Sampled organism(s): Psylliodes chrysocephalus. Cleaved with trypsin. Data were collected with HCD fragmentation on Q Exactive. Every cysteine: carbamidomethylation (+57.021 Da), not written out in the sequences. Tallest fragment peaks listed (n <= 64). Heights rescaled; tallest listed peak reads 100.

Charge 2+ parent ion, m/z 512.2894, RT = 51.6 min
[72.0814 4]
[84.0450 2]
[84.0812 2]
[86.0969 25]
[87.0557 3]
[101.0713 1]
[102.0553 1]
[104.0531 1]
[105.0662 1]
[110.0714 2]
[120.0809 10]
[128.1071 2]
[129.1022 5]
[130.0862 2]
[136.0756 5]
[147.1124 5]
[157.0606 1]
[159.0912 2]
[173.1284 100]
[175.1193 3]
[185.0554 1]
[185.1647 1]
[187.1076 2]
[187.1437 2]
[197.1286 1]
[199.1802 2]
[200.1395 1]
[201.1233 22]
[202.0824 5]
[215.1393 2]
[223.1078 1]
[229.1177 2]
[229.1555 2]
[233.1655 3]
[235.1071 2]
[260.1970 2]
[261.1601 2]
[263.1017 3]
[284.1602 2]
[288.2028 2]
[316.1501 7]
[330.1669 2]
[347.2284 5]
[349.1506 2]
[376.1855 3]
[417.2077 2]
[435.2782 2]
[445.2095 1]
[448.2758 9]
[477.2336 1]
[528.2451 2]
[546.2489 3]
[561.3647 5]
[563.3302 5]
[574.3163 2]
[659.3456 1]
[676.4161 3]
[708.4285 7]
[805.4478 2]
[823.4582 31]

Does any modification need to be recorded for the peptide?
Negative.

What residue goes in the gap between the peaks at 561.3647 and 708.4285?
With a residue mass of 147.0684, phenylalanine (F) matches the gap of 147.0638.

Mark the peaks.
147.1124 [y1], 260.1970 [y2], 347.2284 [y3], 448.2758 [y4], 561.3647 [y5], 708.4285 [y6], 823.4582 [y7], 201.1233 [b2], 316.1501 [b3], 129.1022 [y1-H2O], 130.0862 [y1-NH3], 805.4478 [y7-H2O], 445.2095 [b4-H2O], 659.3456 [b6-H2O], 173.1284 [a2], 187.1437 [int IT-CO], 197.1286 [int IT-H2O], 215.1393 [int IT], 229.1177 [int ID], 233.1655 [int FI-CO], 235.1071 [int DF-CO], 261.1601 [int FI], 263.1017 [int DF], 376.1855 [int IDF], 477.2336 [int DFIT], 84.0812 [immonium K-NH3], 86.0969 [immonium L/I], 120.0809 [immonium F]

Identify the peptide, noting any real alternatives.
SIDFITSLK
Assignment confidence: 0.99

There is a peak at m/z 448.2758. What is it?
What appears at m/z 448.2758 is y4, namely the last 4 residues (TSLK), charge 1+.

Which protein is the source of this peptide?
non-specific serine/threonine protein kinase (PSYICH_LOCUS4557, A0A9P0CR31), residues 765 to 773.